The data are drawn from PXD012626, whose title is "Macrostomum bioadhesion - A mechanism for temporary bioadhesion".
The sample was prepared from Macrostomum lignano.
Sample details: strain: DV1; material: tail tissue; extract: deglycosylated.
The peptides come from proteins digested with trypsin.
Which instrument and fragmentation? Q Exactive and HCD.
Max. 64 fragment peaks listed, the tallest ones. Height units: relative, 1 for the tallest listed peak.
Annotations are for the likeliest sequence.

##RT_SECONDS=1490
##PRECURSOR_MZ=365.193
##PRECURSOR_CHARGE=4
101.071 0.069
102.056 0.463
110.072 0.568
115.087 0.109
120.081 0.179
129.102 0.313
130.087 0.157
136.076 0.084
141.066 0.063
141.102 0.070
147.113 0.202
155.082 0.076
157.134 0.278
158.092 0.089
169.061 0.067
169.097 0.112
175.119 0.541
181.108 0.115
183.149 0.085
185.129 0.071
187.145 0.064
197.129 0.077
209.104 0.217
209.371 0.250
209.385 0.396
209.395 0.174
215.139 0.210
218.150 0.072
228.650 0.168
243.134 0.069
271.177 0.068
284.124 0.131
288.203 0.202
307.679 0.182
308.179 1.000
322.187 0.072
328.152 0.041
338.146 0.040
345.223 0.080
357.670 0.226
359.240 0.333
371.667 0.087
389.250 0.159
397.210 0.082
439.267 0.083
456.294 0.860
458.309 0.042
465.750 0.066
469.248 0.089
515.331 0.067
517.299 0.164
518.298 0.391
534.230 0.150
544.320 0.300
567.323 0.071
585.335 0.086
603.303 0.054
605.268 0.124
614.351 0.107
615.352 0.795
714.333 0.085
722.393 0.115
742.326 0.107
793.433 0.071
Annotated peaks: 175.12 (y(1) +R), 288.20 (y(2) +I), 359.24 (y(3) +A), 456.29 (y(4) +P), 228.65 (y(4) 2+), 585.34 (y(5) +E), 722.39 (y(6) +H), 793.43 (y(7) +A), 465.75 (y(8) 2+ +H), 243.13 (b(2) +LE), 158.09 (y(1)-NH3), 271.18 (y(2)-NH3), 439.27 (y(4)-NH3), 567.32 (y(5)-H2O), 215.14 (a(2)), 322.19 (int IHA), 338.15 (int AHE), 102.06 (immonium E), 110.07 (immonium H)
Leading candidate: LEGDIHAHEPAIR (prob. 0.99)
Modified residues: none; Cleavages seen: 9 of 12; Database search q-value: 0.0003; Order not fixed by the main ion series: L1-E2, G3-I5